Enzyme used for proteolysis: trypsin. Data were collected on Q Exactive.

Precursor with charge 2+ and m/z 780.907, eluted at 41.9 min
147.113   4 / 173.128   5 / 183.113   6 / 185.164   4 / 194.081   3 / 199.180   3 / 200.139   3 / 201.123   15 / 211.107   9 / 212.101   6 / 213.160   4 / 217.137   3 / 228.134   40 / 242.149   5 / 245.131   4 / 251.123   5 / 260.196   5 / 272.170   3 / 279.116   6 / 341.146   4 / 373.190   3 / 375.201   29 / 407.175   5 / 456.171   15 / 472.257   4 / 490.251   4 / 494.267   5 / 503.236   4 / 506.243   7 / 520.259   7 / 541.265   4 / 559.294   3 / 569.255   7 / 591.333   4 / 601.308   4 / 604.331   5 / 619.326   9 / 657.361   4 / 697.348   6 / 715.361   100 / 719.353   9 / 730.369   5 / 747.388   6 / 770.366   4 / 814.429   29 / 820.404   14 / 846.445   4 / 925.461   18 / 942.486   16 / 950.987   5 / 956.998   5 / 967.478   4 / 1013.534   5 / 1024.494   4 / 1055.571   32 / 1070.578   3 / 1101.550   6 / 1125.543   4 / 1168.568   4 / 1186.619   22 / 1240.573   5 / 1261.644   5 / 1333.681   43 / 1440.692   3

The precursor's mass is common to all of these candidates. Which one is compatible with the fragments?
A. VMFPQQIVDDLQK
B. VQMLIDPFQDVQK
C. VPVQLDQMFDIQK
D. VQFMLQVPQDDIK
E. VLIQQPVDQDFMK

Answer: D
Count of matched b and y ions: 1 for A, 4 for B, 2 for C, 15 for D and 2 for E.

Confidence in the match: firm, 99%
Annotated peaks: 147.113: y1, 200.139: a2, 211.107: b2-17, 217.137: int ML-28, 228.134: b2, 242.149: int LQ, 245.131: int ML, 251.123: int FM-28, 260.196: y2, 279.116: int FM, 341.146: int PQD, 373.190: int MLQ, 375.201: b3, 407.175: int QFM, 456.171: int PQDD, 472.257: int MLQV, 490.251: y4, 506.243: b4, 520.259: int QFML, 569.255: int PQDDI, 591.333: a5, 619.326: b5, 697.348: y6-18, 715.361: y6, 747.388: b6, 814.429: y7, 846.445: b7, 925.461: y8-17, 942.486: y8, 1055.571: y9, 1186.619: y10, 1333.681: y11